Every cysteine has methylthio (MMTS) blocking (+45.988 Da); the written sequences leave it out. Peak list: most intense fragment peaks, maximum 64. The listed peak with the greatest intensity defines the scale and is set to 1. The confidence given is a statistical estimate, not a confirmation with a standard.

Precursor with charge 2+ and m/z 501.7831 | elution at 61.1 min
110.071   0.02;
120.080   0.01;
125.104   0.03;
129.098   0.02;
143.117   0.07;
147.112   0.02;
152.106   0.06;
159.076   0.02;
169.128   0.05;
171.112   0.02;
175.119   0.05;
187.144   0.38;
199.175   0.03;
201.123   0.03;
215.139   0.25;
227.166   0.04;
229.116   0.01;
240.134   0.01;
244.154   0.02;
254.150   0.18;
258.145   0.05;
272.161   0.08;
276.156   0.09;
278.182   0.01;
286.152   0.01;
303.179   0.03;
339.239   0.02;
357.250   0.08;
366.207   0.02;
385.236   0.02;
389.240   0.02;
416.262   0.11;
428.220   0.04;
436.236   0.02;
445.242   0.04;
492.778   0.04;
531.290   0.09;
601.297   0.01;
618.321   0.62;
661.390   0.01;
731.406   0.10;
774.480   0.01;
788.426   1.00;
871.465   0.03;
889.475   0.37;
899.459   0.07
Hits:
* LTGISDLQR (almost certain)
Molecular formula: C42H75N13O15
Theoretical neutral mass: 1001.5506 Da
Share of listed intensity explained: 85%
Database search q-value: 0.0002
Protein: NTR domain-containing protein (HPBE_LOCUS16109, A0A183G3U2)
Residues: 712-720
Species: Heligmosomoides polygyrus
Observed mass: 1001.552 Da
Residues the ladder does not order: none
Fragment ions: y1 +R = 175.119, y2 +Q = 303.179, y3 +L = 416.262, y4 +D = 531.290, y5 +S = 618.321, y6 +I = 731.406, y6++ = 366.207, y7 +G = 788.426, y8 +T = 889.475, y8++ = 445.242, b2 +LT = 215.139, b3 +G = 272.161, y2-NH3 = 286.152, y5-NH3 = 601.297, y8-H2O = 871.465, y8-H2O++ = 436.236, b3-H2O = 254.150, a2 = 187.144, p-H2O++ = 492.778, int. GI-CO = 143.117, int. TG = 159.076, int. GI = 171.112, int. IS = 201.123, int. DL = 229.116, int. GIS-H2O = 240.134, int. GIS = 258.145

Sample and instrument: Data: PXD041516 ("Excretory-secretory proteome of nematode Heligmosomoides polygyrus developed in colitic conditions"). Sample species: Heligmosomoides polygyrus bakeri. For digestion, trypsin was used. The experiment used LTQ Orbitrap Elite as its mass spectrometer.